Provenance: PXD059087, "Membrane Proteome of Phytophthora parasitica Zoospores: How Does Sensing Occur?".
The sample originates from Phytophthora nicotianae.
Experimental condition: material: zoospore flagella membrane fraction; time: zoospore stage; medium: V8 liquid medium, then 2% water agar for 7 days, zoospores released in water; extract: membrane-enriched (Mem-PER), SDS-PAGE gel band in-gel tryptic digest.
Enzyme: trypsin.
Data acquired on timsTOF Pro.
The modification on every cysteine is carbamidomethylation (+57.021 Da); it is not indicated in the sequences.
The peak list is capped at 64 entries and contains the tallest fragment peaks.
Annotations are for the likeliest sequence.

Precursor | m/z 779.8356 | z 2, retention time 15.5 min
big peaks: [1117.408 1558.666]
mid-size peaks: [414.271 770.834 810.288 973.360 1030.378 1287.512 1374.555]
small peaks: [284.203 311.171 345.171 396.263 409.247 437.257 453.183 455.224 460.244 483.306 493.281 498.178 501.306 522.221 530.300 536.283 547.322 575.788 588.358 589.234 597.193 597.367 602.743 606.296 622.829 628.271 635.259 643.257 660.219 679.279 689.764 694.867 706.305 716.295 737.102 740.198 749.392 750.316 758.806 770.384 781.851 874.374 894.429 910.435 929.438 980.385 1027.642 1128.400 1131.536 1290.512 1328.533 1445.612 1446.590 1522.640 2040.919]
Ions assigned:
m/z 311.171: b4-H2O
m/z 635.259: y11-H2O 2+
m/z 749.392: b8
m/z 770.834: p-H2O 2+
m/z 810.288: y6
m/z 973.360: y7
m/z 1030.378: y8
m/z 1117.408: y9
m/z 1287.512: y11
m/z 1374.555: y12
m/z 1445.612: y13
m/z 1558.666: p
ID: IASGLSGYCECEGR
Probability: 90%
Mods: only the fixed ones
Precursor error: +0.9 ppm
Explained intensity: 67%
Bonds covered: 7 of 13
Species: Phytophthora nicotianae
Precursor neutral mass: 1557.657 Da
Order taken from the database: G4-L5, C9-R14